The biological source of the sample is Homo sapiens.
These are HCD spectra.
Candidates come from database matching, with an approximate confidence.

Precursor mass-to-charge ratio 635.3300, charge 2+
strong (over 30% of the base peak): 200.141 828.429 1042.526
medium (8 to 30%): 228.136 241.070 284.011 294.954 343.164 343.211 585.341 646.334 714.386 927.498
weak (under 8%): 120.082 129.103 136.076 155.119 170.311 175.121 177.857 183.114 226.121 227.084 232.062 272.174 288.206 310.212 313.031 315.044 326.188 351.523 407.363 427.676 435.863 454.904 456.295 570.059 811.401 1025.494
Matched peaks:
| m/z | ion |
|---|---|
| 175.121 | y1 |
| 343.211 | y3 |
| 456.295 | y4 |
| 585.341 | y5 |
| 714.386 | y6 |
| 828.429 | y7 |
| 927.498 | y8 |
| 1042.526 | y9 |
| 228.136 | b2 |
| 343.164 | b3 |
| 326.188 | y3-NH3 |
| 811.401 | y7-NH3 |
| 1025.494 | y9-NH3 |
| 200.141 | a2 |
Proposed sequence: NIDVNEELPAR
Probability: 99%
Modified residues: none; Monoisotopic mass: 1268.6361 Da; Error: +7.4 ppm; Intensity explained: 76%; Bond coverage: 8 of 10; Observed mass: 1268.645 Da; Stretches of unproven order: N1-I2, P9-A10